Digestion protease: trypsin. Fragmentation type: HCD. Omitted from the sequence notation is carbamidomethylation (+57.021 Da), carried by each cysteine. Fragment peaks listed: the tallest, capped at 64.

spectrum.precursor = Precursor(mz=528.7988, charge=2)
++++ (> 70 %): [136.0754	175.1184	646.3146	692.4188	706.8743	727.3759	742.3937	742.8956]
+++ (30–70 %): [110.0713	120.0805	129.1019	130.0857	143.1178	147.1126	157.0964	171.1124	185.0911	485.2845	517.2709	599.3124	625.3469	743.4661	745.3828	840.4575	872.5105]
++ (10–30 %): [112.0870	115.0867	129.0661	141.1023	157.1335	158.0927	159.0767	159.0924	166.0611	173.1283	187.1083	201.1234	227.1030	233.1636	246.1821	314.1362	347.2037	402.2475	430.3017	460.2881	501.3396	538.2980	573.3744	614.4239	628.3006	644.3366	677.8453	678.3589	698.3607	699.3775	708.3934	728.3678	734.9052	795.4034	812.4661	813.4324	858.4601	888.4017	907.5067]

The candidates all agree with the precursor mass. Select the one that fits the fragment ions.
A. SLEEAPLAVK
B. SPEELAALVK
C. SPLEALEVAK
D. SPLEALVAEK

Answer: B

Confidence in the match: confident, 99%
Fragment assignments:
485.28: y9++
147.11: y1+
129.10: y1-H2O+
157.10: a2+
872.51: y8+
743.47: y7+
130.09: y1-NH3+
185.09: b2+
614.42: y6+
501.34: y5+
246.18: y2+
430.30: y4+
314.14: b3+